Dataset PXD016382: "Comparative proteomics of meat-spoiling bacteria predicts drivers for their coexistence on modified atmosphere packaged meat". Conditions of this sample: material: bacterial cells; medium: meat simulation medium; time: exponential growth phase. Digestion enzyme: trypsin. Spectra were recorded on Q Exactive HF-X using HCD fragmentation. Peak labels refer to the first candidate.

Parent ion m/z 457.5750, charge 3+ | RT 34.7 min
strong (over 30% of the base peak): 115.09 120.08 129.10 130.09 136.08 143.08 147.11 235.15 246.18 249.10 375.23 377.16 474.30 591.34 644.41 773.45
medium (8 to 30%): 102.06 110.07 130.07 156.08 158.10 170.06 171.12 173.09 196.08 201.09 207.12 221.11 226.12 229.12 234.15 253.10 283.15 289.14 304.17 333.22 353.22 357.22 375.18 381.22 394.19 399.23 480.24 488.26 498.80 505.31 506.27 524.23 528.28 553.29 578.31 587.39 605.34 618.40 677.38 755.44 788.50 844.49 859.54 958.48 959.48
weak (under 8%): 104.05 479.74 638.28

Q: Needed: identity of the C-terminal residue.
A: Lysine [K].

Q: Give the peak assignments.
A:
147.11,y1
246.18,y2
506.27,y4
605.34,y5
249.10,b2
377.16,b3
524.23,b4
638.28,b5
129.10,y1-H2O
130.09,y1-NH3
488.26,y4-H2O
553.29,y9-NH3^2+
375.18,b6-NH3^2+
221.11,a2
357.22,KVE internal
102.06,immonium E
104.05,immonium M
110.07,immonium H
120.08,immonium F

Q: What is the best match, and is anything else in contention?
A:
- [-17.0265]-QHQFNKVEMVK | 95%

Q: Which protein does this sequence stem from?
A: Serine--tRNA ligase (serS, A0A1D2L135, Brochothrix thermosphacta), residues 278 to 288.

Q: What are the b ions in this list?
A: b2, b3, b4 and b5.

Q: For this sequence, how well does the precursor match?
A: Using the theoretical m/z of 457.5677, one obtains an error of +16.0 ppm.

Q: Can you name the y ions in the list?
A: y1, y2, y4 and y5.